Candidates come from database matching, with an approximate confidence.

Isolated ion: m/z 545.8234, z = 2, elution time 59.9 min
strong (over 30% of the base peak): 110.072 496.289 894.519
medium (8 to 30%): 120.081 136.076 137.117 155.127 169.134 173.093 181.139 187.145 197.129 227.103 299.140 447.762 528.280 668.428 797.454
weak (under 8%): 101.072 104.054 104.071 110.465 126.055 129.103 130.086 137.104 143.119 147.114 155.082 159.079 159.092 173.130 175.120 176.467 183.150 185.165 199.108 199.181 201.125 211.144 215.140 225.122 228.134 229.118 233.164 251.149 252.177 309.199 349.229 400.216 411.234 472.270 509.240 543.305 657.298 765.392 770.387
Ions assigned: {"181.139": "y1", "309.199": "y2", "668.428": "y5", "894.519": "y7", "447.762": "y7 2+", "496.289": "y8 2+", "197.129": "b2", "169.134": "a2", "199.108": "PE-CO internal", "227.103": "PE internal", "228.134": "VQ internal", "101.072": "Q immonium", "120.081": "F immonium"}
Call: VPPEFLVQR[Label:13C(6)]
How sure: very high, 99%
Next best: none in contention
PTMs: a heavy SILAC label on R9
Calculated mass: 1089.6278 Da
Precursor error: +4.1 ppm
Share of listed intensity explained: 54%
Bonds covered: 5 of 8
Protein match: Mannosyl-oligosaccharide glucosidase (MOGS, Q13724)
Position in protein: 498-506
Taxon: Homo sapiens
Precursor neutral mass: 1089.632 Da

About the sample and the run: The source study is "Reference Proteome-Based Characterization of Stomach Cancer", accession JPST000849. Sample species: Homo sapiens. The peptides come from proteins digested with trypsin. Run on Q Exactive, fragmented with HCD.